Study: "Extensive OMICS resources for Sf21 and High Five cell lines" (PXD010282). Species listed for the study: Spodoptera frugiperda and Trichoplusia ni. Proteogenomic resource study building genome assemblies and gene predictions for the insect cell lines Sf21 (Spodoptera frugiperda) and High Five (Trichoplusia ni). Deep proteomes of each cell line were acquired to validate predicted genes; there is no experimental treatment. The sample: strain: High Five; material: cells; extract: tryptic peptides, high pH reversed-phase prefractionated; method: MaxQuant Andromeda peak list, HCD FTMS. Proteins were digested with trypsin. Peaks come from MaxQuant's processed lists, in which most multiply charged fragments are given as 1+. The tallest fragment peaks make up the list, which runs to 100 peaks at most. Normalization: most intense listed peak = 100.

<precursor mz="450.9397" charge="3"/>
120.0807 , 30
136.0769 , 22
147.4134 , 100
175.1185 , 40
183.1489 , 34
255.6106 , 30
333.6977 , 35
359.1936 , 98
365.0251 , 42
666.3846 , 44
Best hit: FTLIPIPPLPDK
P(correct): 60%
Marked peaks:
120.0807  immonium F
333.6977  y6^2+
359.1936  y3
666.3846  y6